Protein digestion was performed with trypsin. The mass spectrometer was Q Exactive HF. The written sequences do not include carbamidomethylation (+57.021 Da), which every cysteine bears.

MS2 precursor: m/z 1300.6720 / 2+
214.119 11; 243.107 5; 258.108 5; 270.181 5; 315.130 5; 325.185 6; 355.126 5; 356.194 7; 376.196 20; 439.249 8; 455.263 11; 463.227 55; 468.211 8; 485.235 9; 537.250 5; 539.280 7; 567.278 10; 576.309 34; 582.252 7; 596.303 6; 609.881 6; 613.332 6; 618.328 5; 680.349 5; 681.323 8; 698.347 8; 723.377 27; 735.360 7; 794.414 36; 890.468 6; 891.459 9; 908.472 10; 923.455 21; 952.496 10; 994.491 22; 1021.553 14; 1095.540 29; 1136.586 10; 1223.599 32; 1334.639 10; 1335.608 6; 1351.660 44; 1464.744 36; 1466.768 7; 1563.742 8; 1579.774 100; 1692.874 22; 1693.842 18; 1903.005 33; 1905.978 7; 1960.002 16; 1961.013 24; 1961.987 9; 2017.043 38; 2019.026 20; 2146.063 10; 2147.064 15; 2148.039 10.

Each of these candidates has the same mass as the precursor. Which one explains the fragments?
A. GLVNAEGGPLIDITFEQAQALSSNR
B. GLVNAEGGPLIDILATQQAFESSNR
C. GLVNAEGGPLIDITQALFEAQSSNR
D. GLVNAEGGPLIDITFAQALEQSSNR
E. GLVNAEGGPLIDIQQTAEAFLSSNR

E, peptide GLVNAEGGPLIDIQQTAEAFLSSNR.

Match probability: 99%
Fragment matches:
y14	1579.774
y4	463.227
y12	1351.660
y19	2017.043
y7	794.414
y13	1464.744
y5	576.309
y17	1903.005
y11	1223.599
y10	1095.540
y6	723.377
y18 isotope	1961.013
y15	1692.874
y9	994.491
y8	923.455
y3	376.196
y18	1960.002
y20 isotope	2147.064
b11	1021.553
b5	455.263
int. VN	214.119
b10	908.472
y20	2146.063
y12-NH3	1334.639
b6-NH3	567.278
b12	1136.586
int. DIQQ	485.235
b10-NH3	891.459
b8-NH3	681.323
b8	698.347
b10-H2O	890.468
int. GGPL	325.185
int. AEG	258.108
int. NAE	315.130
b3	270.181